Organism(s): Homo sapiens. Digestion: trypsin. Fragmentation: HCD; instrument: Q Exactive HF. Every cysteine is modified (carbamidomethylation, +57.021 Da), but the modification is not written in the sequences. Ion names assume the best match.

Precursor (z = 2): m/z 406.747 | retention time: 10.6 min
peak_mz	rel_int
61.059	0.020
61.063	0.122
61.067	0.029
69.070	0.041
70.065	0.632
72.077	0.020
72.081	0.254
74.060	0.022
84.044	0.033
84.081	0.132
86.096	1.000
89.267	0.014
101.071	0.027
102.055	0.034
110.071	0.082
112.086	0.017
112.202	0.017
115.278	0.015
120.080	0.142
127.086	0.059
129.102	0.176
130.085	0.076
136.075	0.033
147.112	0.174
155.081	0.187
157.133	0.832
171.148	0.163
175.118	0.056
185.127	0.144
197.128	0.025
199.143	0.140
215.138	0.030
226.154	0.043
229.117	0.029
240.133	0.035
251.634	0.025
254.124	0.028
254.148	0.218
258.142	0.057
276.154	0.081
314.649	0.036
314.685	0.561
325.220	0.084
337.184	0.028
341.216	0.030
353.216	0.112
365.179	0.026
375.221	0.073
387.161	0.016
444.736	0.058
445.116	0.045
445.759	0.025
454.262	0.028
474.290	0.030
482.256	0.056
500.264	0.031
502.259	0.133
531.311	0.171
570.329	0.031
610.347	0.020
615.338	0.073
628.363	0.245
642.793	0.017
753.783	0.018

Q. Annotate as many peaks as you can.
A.
70.065	imm P
72.081	imm V
84.044	imm E-18
84.081	imm K-17
86.096	imm L/I
102.055	imm E
127.086	int. PG-28
129.102	y1-18
130.085	y1-17
147.112	y1
155.081	int. PG
157.133	a2
171.148	int. VV-28
185.127	b2
199.143	int. VV
229.117	int. VE
254.148	int. PGV
258.142	y2-18
276.154	y2
314.685	y6(2+)
353.216	int. PGVV
375.221	y3
474.290	y4
482.256	int. PGVVE
531.311	y5
610.347	y6-18
628.363	y6

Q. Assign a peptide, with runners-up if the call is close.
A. AIPGVVEK
Certainty: secure

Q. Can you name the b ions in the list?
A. b2.

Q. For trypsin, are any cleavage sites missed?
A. Zero.